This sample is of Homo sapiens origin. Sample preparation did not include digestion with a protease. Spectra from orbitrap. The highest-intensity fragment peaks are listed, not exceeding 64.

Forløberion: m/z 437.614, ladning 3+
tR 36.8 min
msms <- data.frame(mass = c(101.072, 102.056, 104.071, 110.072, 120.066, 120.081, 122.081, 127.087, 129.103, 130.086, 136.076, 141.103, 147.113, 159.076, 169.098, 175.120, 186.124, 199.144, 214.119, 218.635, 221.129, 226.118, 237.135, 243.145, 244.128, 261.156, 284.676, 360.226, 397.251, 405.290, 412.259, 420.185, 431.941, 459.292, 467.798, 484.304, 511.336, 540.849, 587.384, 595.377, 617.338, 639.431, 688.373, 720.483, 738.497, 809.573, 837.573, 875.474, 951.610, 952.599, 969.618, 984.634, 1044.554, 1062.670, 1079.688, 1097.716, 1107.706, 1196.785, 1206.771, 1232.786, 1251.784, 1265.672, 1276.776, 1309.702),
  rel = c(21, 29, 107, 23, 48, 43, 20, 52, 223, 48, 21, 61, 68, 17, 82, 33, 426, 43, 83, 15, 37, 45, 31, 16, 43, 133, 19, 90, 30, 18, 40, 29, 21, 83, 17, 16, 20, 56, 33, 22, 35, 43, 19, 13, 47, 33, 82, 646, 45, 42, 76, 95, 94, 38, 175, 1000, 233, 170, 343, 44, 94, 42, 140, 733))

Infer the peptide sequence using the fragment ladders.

From precursor m/z 437.614 and charge 3+, the neutral mass comes to 1309.820 Da.

Reading the y ions from the C-terminus, with water plus a proton (19.018) as the start:
y1 147.113: +128.095 = K
y2 261.156: +114.043 = N
y3 360.226: +99.070 = V
y4 459.292: +99.066 = V
y5 587.384: +128.092 = K
y? 984.634: +397.250 = a gap (residues unknown)
y? 1097.716: +113.082 = L/I
y? 1196.785: +99.069 = V
Remainder from the last y ion to MH+: 114.04 = N

b ladder, read from the N-terminal end, beginning with a proton (1.007):
b2 214.119: +213.112 = a gap that may be G + R, or N + V (this step gives no order)
b? 951.610: +737.491 = a gap (residues unknown)
Step from the last b ion to MH+ less water: 341.21 = a gap (residues unknown)

Reading, N- to C-terminus: NVL[gap 397.250]KVVNK (unresolved stretches are given as masses). Read L as L or I.

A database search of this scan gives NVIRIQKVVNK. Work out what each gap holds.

397.250 = RIQ (calculated 397.244)
Calculated mass 1309.819 Da; observed 1309.820 Da.

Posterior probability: 0.99
Annotation: 147.113: y1, 261.156: y2, 360.226: y3, 459.292: y4, 587.384: y5, 984.634: y8, 1097.716: y9, 1196.785: y10, 214.119: b2, 951.610: b8, 129.103: y1-H2O, 130.086: y1-NH3, 243.145: y2-H2O, 244.128: y2-NH3, 484.304: y8-NH3²⁺, 540.849: y9-NH3²⁺, 467.798: b8-NH3²⁺, 186.124: a2, 431.941: precursor-NH3³⁺, 511.336: internal IRIQ, 101.072: Imm-Q